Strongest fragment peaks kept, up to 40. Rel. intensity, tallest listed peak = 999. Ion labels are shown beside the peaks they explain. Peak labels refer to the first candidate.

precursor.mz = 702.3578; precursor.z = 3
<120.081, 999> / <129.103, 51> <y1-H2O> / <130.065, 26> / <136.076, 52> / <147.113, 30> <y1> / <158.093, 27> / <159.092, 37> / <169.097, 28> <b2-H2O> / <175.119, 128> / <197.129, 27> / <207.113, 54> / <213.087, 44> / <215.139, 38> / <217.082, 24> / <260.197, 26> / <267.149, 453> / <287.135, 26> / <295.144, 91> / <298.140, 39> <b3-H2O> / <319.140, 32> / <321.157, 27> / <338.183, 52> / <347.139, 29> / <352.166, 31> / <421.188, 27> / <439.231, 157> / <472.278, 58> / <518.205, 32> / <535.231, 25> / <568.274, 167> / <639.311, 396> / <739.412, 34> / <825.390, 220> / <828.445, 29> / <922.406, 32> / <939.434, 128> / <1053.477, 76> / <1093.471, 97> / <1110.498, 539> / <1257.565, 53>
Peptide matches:
  VSELTGQVQAAEKELQSC(+57.02)K, probability 60%
Neutral mass: 2104.052 Da
Probably co-isolated: FFGNNWAETYR, 2+, precursor 702.82. Ions: y1 175.119, b2 295.144, y2 338.183, b3 352.166, y3 439.231, y4 568.274, y5 639.311, y6 825.390, y7 939.434, y8 1053.477, y9 1110.498, y10 1257.565

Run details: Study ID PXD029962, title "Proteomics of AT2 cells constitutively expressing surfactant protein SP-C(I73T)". Organism(s): Mus musculus. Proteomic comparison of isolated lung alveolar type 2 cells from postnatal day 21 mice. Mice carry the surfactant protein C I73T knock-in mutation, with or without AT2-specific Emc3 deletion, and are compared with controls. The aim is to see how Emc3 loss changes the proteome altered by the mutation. The sample: strain: C57BL/6J; material: isolated lung alveolar type 2 cells; genotype: Sftpc I73T knock-in (I73T/CreERT). Proteins were cut into peptides with trypsin. Setup: Q Exactive HF, HCD.